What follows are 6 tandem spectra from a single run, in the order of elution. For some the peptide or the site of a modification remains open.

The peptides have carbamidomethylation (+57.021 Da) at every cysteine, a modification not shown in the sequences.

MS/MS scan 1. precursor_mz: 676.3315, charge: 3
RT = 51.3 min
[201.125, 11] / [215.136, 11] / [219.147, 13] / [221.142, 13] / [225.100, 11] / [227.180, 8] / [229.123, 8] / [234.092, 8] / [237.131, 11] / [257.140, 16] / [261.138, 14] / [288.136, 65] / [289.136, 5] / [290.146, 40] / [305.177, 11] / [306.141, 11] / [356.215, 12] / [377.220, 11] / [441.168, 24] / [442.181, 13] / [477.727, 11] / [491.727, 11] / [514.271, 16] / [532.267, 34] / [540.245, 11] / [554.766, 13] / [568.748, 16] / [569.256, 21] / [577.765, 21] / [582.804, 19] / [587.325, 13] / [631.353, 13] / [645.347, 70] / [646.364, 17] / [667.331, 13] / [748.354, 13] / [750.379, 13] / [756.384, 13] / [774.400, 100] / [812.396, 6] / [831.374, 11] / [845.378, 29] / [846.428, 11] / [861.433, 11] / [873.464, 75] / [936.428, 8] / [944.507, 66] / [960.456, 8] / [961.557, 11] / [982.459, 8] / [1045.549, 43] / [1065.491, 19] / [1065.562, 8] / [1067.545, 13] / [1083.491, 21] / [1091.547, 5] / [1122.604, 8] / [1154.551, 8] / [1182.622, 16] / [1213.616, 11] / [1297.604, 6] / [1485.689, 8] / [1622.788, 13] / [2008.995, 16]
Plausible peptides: {"GTFVHSTDHTAVEILEDR": "99%"}
Fragment assignments:
[201.125, 11] unknown / [215.136, 11] unknown / [219.147, 13] unknown / [221.142, 13] unknown / [225.100, 11] internal HS / [227.180, 8] unknown / [229.123, 8] unknown / [234.092, 8] unknown / [237.131, 11] unknown / [257.140, 16] unknown / [261.138, 14] unknown / [288.136, 65] b3-H2O / [289.136, 5] unknown / [290.146, 40] y2 / [305.177, 11] unknown / [306.141, 11] b3 / [356.215, 12] internal EIL / [377.220, 11] unknown / [441.168, 24] unknown / [442.181, 13] unknown / [477.727, 11] unknown / [491.727, 11] b9(2+) / [514.271, 16] y4-H2O / [532.267, 34] y4 / [540.245, 11] unknown / [554.766, 13] unknown / [568.748, 16] unknown / [569.256, 21] unknown / [577.765, 21] b11(2+) / [582.804, 19] y10-H2O(2+) / [587.325, 13] unknown / [631.353, 13] unknown / [645.347, 70] y5 / [646.364, 17] unknown / [667.331, 13] unknown / [748.354, 13] b14(2+) / [750.379, 13] unknown / [756.384, 13] y6-H2O / [774.400, 100] y6 / [812.396, 6] unknown / [831.374, 11] unknown / [845.378, 29] b8 / [846.428, 11] unknown / [861.433, 11] y15(2+) / [873.464, 75] y7 / [936.428, 8] unknown / [944.507, 66] y8 / [960.456, 8] unknown / [961.557, 11] unknown / [982.459, 8] unknown / [1045.549, 43] y9 / [1065.491, 19] b10-H2O / [1065.562, 8] unknown / [1067.545, 13] unknown / [1083.491, 21] b10 / [1091.547, 5] unknown / [1122.604, 8] unknown / [1154.551, 8] unknown / [1182.622, 16] y10 / [1213.616, 11] unknown / [1297.604, 6] unknown / [1485.689, 8] y13 / [1622.788, 13] y14 / [2008.995, 16] unknown

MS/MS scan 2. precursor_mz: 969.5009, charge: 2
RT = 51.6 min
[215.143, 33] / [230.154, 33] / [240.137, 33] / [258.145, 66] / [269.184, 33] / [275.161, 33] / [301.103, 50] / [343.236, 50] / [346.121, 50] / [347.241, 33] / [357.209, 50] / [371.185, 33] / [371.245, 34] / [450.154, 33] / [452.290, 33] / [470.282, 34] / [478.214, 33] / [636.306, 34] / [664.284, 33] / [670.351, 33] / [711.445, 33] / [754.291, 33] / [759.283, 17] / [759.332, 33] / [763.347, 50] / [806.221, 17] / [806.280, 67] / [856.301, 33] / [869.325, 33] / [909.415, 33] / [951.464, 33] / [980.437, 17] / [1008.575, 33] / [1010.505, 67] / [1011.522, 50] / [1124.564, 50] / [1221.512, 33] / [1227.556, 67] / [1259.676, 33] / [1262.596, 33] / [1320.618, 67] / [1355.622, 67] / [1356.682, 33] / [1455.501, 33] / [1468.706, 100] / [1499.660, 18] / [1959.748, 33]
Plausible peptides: {"ITGVVIQGCPGADHWVTK": "60%"}
Fragment assignments:
[215.143, 33] unknown / [230.154, 33] y2-H2O / [240.137, 33] internal TGV-H2O / [258.145, 66] internal TGV / [269.184, 33] unknown / [275.161, 33] unknown / [301.103, 50] unknown / [343.236, 50] unknown / [346.121, 50] internal QGC / [347.241, 33] unknown / [357.209, 50] unknown / [371.185, 33] unknown / [371.245, 34] unknown / [450.154, 33] unknown / [452.290, 33] b5-H2O / [470.282, 34] unknown / [478.214, 33] unknown / [636.306, 34] unknown / [664.284, 33] internal PGADHW / [670.351, 33] unknown / [711.445, 33] b7 / [754.291, 33] unknown / [759.283, 17] unknown / [759.332, 33] unknown / [763.347, 50] unknown / [806.221, 17] unknown / [806.280, 67] unknown / [856.301, 33] unknown / [869.325, 33] unknown / [909.415, 33] unknown / [951.464, 33] unknown / [980.437, 17] unknown / [1008.575, 33] unknown / [1010.505, 67] y9 / [1011.522, 50] unknown / [1124.564, 50] unknown / [1221.512, 33] unknown / [1227.556, 67] y11 / [1259.676, 33] unknown / [1262.596, 33] unknown / [1320.618, 67] unknown / [1355.622, 67] y12 / [1356.682, 33] unknown / [1455.501, 33] unknown / [1468.706, 100] y13 / [1499.660, 18] unknown / [1959.748, 33] unknown

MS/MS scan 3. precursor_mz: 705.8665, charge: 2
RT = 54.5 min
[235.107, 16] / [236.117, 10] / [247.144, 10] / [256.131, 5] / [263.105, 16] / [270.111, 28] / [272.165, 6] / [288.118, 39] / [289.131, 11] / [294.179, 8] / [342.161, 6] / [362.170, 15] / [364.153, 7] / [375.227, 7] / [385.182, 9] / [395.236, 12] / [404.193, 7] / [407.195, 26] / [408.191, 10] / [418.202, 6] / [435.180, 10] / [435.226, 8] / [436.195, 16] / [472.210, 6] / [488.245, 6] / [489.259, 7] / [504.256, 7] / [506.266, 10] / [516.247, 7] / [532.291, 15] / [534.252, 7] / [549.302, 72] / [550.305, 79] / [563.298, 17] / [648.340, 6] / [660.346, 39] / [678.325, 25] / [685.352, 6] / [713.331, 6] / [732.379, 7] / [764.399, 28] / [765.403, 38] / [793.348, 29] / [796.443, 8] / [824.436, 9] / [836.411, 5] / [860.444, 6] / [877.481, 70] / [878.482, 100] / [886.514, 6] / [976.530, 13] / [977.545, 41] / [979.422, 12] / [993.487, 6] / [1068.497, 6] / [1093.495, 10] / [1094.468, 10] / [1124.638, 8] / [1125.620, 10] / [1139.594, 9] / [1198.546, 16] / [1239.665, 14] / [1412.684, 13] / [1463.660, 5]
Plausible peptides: {"ATDFVISQPGTFK": "99%"}
Fragment assignments:
[235.107, 16] unknown / [236.117, 10] unknown / [247.144, 10] unknown / [256.131, 5] unknown / [263.105, 16] unknown / [270.111, 28] b3-H2O / [272.165, 6] unknown / [288.118, 39] b3 / [289.131, 11] unknown / [294.179, 8] y2 / [342.161, 6] unknown / [362.170, 15] internal DFV / [364.153, 7] unknown / [375.227, 7] unknown / [385.182, 9] unknown / [395.236, 12] y3 / [404.193, 7] unknown / [407.195, 26] unknown / [408.191, 10] unknown / [418.202, 6] unknown / [435.180, 10] b4 / [435.226, 8] y4-NH3 / [436.195, 16] unknown / [472.210, 6] unknown / [488.245, 6] unknown / [489.259, 7] unknown / [504.256, 7] unknown / [506.266, 10] unknown / [516.247, 7] b5-H2O / [532.291, 15] unknown / [534.252, 7] b5 / [549.302, 72] y5 / [550.305, 79] unknown / [563.298, 17] unknown / [648.340, 6] unknown / [660.346, 39] y6-NH3 / [678.325, 25] unknown / [685.352, 6] unknown / [713.331, 6] unknown / [732.379, 7] unknown / [764.399, 28] y7 / [765.403, 38] unknown / [793.348, 29] unknown / [796.443, 8] unknown / [824.436, 9] unknown / [836.411, 5] unknown / [860.444, 6] y8-NH3 / [877.481, 70] y8 / [878.482, 100] unknown / [886.514, 6] unknown / [976.530, 13] y9 / [977.545, 41] unknown / [979.422, 12] unknown / [993.487, 6] unknown / [1068.497, 6] unknown / [1093.495, 10] unknown / [1094.468, 10] unknown / [1124.638, 8] unknown / [1125.620, 10] unknown / [1139.594, 9] unknown / [1198.546, 16] unknown / [1239.665, 14] unknown / [1412.684, 13] unknown / [1463.660, 5] unknown

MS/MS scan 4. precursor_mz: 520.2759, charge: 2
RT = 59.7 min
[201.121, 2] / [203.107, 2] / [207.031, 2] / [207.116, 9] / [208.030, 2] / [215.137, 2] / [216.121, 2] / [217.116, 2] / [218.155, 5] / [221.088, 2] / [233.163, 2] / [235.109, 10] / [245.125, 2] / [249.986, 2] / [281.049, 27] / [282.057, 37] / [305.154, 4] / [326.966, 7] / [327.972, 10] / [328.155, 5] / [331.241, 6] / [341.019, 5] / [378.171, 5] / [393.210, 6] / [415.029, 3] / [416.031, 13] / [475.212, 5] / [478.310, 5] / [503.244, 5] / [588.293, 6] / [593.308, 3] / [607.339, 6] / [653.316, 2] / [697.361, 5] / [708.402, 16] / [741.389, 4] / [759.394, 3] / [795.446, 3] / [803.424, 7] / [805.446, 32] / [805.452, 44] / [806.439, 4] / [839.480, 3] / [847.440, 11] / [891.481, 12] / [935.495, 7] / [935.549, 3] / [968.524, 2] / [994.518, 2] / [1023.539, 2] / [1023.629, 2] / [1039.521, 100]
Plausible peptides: {"FSPTEFLAK": "99%"}
Fragment assignments:
[201.121, 2] y2-NH3 / [203.107, 2] unknown / [207.031, 2] unknown / [207.116, 9] a2 / [208.030, 2] unknown / [215.137, 2] unknown / [216.121, 2] unknown / [217.116, 2] unknown / [218.155, 5] y2 / [221.088, 2] unknown / [233.163, 2] unknown / [235.109, 10] b2 / [245.125, 2] unknown / [249.986, 2] unknown / [281.049, 27] unknown / [282.057, 37] unknown / [305.154, 4] unknown / [326.966, 7] unknown / [327.972, 10] unknown / [328.155, 5] unknown / [331.241, 6] y3 / [341.019, 5] unknown / [378.171, 5] unknown / [393.210, 6] unknown / [415.029, 3] unknown / [416.031, 13] unknown / [475.212, 5] unknown / [478.310, 5] y4 / [503.244, 5] unknown / [588.293, 6] unknown / [593.308, 3] unknown / [607.339, 6] y5 / [653.316, 2] unknown / [697.361, 5] unknown / [708.402, 16] y6 / [741.389, 4] unknown / [759.394, 3] unknown / [795.446, 3] unknown / [803.424, 7] unknown / [805.446, 32] y7 / [805.452, 44] unknown / [806.439, 4] unknown / [839.480, 3] unknown / [847.440, 11] unknown / [891.481, 12] unknown / [935.495, 7] unknown / [935.549, 3] unknown / [968.524, 2] unknown / [994.518, 2] unknown / [1023.539, 2] unknown / [1023.629, 2] unknown / [1039.521, 100] unknown

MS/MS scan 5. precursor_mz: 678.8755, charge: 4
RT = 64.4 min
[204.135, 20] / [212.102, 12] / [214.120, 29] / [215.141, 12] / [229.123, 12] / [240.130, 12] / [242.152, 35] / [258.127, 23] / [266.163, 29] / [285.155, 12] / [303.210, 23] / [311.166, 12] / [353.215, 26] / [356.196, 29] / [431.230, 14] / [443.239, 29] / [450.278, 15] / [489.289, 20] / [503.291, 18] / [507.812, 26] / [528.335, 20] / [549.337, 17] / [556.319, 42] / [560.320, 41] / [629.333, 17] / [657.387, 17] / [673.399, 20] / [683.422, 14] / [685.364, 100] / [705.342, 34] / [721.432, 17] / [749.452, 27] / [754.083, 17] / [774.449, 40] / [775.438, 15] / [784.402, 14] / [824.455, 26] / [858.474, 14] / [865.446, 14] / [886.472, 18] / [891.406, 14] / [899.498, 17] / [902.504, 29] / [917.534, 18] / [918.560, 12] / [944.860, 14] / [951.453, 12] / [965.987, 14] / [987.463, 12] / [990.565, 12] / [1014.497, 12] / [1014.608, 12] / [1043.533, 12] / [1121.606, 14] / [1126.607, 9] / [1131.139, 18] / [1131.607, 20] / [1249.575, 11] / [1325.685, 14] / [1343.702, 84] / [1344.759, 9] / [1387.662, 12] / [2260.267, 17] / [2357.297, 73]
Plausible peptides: {"AAVNPPALAVLSHKPDGATQTIAWVGK": "90%"}
Fragment assignments:
[204.135, 20] y2 / [212.102, 12] unknown / [214.120, 29] unknown / [215.141, 12] unknown / [229.123, 12] unknown / [240.130, 12] unknown / [242.152, 35] b3 / [258.127, 23] unknown / [266.163, 29] unknown / [285.155, 12] internal AVN / [303.210, 23] unknown / [311.166, 12] unknown / [353.215, 26] unknown / [356.196, 29] b4 / [431.230, 14] unknown / [443.239, 29] y8-NH3(2+) / [450.278, 15] unknown / [489.289, 20] y4 / [503.291, 18] unknown / [507.812, 26] unknown / [528.335, 20] unknown / [549.337, 17] internal PPALAV / [556.319, 42] unknown / [560.320, 41] y5 / [629.333, 17] unknown / [657.387, 17] unknown / [673.399, 20] y6 / [683.422, 14] unknown / [685.364, 100] unknown / [705.342, 34] unknown / [721.432, 17] unknown / [749.452, 27] unknown / [754.083, 17] y22(3+) / [774.449, 40] y7 / [775.438, 15] unknown / [784.402, 14] unknown / [824.455, 26] y24(3+) / [858.474, 14] unknown / [865.446, 14] unknown / [886.472, 18] unknown / [891.406, 14] unknown / [899.498, 17] unknown / [902.504, 29] y8 / [917.534, 18] unknown / [918.560, 12] unknown / [944.860, 14] unknown / [951.453, 12] unknown / [965.987, 14] unknown / [987.463, 12] unknown / [990.565, 12] unknown / [1014.497, 12] unknown / [1014.608, 12] unknown / [1043.533, 12] unknown / [1121.606, 14] y22-H2O(2+) / [1126.607, 9] unknown / [1131.139, 18] unknown / [1131.607, 20] y11 / [1249.575, 11] unknown / [1325.685, 14] y13-H2O / [1343.702, 84] y13 / [1344.759, 9] unknown / [1387.662, 12] unknown / [2260.267, 17] y22 / [2357.297, 73] y23

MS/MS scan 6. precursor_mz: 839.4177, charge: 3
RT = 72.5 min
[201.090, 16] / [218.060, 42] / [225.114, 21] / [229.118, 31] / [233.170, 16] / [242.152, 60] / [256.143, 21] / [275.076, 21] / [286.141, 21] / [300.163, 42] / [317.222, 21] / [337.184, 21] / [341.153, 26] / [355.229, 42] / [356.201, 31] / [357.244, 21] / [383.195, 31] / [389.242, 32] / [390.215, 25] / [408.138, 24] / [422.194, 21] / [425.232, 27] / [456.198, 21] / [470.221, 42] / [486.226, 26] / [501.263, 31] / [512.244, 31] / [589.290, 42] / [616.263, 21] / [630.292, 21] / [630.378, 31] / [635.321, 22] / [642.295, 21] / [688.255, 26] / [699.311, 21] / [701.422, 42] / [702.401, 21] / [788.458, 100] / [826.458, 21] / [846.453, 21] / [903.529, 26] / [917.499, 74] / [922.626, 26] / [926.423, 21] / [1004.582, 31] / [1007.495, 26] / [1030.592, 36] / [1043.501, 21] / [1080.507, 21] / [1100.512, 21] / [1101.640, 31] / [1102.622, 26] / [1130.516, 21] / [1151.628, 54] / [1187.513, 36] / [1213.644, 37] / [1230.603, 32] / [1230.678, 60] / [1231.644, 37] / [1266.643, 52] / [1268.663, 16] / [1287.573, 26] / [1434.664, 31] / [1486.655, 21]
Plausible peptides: {"KPEKDEWGCGVEALESALQLEK": "90%"}
Fragment assignments:
[201.090, 16] unknown / [218.060, 42] unknown / [225.114, 21] unknown / [229.118, 31] unknown / [233.170, 16] unknown / [242.152, 60] b4(2+) / [256.143, 21] unknown / [275.076, 21] unknown / [286.141, 21] internal GVE / [300.163, 42] unknown / [317.222, 21] unknown / [337.184, 21] b3-H2O / [341.153, 26] unknown / [355.229, 42] unknown / [356.201, 31] unknown / [357.244, 21] unknown / [383.195, 31] unknown / [389.242, 32] y3 / [390.215, 25] unknown / [408.138, 24] unknown / [422.194, 21] unknown / [425.232, 27] unknown / [456.198, 21] unknown / [470.221, 42] unknown / [486.226, 26] unknown / [501.263, 31] unknown / [512.244, 31] unknown / [589.290, 42] unknown / [616.263, 21] unknown / [630.292, 21] unknown / [630.378, 31] y5 / [635.321, 22] unknown / [642.295, 21] unknown / [688.255, 26] unknown / [699.311, 21] b12-H2O(2+) / [701.422, 42] y6 / [702.401, 21] unknown / [788.458, 100] y7 / [826.458, 21] unknown / [846.453, 21] unknown / [903.529, 26] unknown / [917.499, 74] y8 / [922.626, 26] unknown / [926.423, 21] unknown / [1004.582, 31] unknown / [1007.495, 26] unknown / [1030.592, 36] y9 / [1043.501, 21] unknown / [1080.507, 21] unknown / [1100.512, 21] unknown / [1101.640, 31] y10 / [1102.622, 26] unknown / [1130.516, 21] b9 / [1151.628, 54] unknown / [1187.513, 36] b10 / [1213.644, 37] y11-NH3 / [1230.603, 32] unknown / [1230.678, 60] y11 / [1231.644, 37] unknown / [1266.643, 52] unknown / [1268.663, 16] unknown / [1287.573, 26] unknown / [1434.664, 31] unknown / [1486.655, 21] b13

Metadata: Species: Oncorhynchus mykiss. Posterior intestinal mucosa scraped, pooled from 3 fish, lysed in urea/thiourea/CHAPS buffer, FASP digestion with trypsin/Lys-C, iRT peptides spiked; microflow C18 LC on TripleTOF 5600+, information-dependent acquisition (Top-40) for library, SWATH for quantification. Experimental condition: material: posterior intestinal mucosa; treatment: Yersinia ruckeri biotype 2 (A7959-11) bath exposure; time: 3 days post exposure; extract: FASP tryptic digest. Digest: trypsin. Instrument: TripleTOF 5600.